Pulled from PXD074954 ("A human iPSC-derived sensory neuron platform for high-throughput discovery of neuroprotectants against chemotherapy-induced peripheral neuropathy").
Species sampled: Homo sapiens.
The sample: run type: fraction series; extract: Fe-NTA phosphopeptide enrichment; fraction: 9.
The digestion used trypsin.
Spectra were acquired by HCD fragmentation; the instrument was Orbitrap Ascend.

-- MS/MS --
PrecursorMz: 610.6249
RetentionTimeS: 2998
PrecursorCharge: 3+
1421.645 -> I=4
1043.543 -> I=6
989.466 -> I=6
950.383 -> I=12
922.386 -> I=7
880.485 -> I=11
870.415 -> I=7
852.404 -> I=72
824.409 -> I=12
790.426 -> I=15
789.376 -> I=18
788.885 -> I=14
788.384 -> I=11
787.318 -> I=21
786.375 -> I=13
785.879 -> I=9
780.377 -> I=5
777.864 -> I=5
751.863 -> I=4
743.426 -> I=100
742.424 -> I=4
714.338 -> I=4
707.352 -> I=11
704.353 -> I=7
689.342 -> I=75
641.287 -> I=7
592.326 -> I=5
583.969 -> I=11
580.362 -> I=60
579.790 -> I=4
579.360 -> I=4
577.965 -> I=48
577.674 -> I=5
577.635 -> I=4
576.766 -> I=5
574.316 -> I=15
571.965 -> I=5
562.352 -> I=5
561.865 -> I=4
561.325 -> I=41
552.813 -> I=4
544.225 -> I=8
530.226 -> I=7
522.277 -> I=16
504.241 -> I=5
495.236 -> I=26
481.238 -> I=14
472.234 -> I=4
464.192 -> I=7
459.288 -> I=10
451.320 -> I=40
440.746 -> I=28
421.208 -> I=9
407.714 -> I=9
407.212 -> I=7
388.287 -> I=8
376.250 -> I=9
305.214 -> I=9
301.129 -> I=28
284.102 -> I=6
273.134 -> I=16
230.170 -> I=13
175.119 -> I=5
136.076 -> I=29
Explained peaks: 451.320: y(1) +K[+304.2071]; 580.362: y(2) +E; 743.426: y(3) +Y; 880.485: y(4) +H; 440.746: y(4)++; 1043.543: y(5) +Y; 522.277: y(5)++; 579.790: y(6)++ +D; 376.250: b(1) +[+304.2071]-A; 787.318: b(4) +T[+79.9663]DD; 950.383: b(5) +Y; 544.225: b(6)++ +H; 562.352: y(2)-H2O; 459.288: b(2)-H3PO4; 574.316: b(3)-H3PO4; 689.342: b(4)-H3PO4; 852.404: b(5)-H3PO4; 989.466: b(6)-H3PO4; 495.236: b(6)-H3PO4++; 576.766: b(7)-H3PO4++; 641.287: b(8)-H3PO4++; 922.386: a(5); 577.965: precursor-H3PO4+++; 273.134: int. YH-CO; 301.129: int. YH; 464.192: int. YHY; 136.076: Y immonium; 305.214: whole tag
Proposed peptides: {"[+304.2071]-AT[+79.9663]DDYHYEK[+304.2071]": 0.99}
Mods: a TMTpro tag on the N-terminus, phosphorylation on T2 and a TMTpro tag on K9; Molecular formula: C66[13C]14H119N14[15N]4O28P; Monoisotopic mass: 1828.8530 Da; Precursor error: -0.1 ppm; Bonds covered: 7 of 8; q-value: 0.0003; Protein: Splicing factor C9orf78 (C9orf78, Q9NZ63); Position in protein: 273-281; Stretches of unproven order: T2-D3